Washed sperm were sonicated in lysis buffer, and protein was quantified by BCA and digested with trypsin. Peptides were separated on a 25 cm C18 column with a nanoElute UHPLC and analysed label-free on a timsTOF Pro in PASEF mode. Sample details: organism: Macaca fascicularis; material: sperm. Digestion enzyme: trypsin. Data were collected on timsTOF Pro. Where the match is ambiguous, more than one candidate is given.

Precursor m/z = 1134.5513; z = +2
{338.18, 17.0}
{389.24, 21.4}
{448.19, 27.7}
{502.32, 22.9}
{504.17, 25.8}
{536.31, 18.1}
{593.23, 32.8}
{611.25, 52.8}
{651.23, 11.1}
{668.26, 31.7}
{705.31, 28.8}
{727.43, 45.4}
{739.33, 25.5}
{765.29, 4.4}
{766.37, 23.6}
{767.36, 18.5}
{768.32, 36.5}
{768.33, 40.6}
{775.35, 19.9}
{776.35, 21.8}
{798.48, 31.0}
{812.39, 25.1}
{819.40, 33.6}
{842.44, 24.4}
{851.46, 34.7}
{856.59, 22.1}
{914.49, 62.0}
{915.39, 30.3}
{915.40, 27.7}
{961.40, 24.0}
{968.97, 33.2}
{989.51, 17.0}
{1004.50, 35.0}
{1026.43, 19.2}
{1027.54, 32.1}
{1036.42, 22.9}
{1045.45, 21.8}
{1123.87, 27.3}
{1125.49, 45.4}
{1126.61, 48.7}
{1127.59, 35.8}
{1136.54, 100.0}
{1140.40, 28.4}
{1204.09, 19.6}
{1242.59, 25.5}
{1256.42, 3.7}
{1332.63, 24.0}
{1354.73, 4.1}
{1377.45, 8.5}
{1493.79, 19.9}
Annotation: {"389.24": "y3", "448.19": "b4", "502.32": "y4", "593.23": "b5-H2O", "611.25": "b5", "651.23": "b6-NH3", "668.26": "b6", "727.43": "y6", "798.48": "y7", "1026.43": "b9-NH3", "1027.54": "y9", "1125.49": "b10-NH3", "1126.61": "y10", "1354.73": "y12"}
Ranking:
  FNADYGVFEVVNDAPQLLEK: very high, 99%
Molecular formula: C104H154N24O33; Calculated monoisotopic mass: 2267.1110 Da; Precursor error: -10.1 ppm; Share of listed intensity explained: 30%; Bond coverage: 10 of 19; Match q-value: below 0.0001; Measured neutral mass: 2267.088 Da; Residues whose order the peaks leave open: F1-D4, V7-F8, E9-V10, N12-D13, P15-Q16, L18-K20